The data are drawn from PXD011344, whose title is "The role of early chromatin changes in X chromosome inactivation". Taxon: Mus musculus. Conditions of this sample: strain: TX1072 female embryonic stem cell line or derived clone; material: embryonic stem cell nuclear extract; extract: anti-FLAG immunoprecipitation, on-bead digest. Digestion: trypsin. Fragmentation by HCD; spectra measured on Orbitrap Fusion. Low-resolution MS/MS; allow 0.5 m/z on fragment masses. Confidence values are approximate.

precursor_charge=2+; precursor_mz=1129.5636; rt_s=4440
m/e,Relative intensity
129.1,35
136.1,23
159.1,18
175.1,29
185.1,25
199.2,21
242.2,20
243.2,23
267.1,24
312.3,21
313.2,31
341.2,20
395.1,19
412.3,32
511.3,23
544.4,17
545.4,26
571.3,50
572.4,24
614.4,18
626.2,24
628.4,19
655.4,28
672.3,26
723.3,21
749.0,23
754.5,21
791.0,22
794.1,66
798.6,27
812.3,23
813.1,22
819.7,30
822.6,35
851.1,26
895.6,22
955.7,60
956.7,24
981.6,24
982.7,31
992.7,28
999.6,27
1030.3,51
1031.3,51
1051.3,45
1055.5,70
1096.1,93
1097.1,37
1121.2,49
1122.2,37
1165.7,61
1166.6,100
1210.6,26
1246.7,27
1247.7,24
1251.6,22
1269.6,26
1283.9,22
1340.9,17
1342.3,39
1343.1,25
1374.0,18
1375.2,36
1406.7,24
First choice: EHQNYFGIDENLGPVAVSIR (0.90)
Elemental formula: C100H152N28O32 | Monoisotopic mass: 2257.1127 Da | Precursor mass error: -0.0 ppm | Bonds covered: 7 of 19 | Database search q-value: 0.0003 | Protein's organism: Mus musculus | Precursor neutral mass: 2257.113 Da
Matched peaks: y1 175.1 | y5 545.4 | y8 798.6 | y12 1269.6 | y15++ 794.1 | b2 267.1 | b3 395.1 | b5 672.3 | b5-NH3 655.4 | imm(Y) 136.1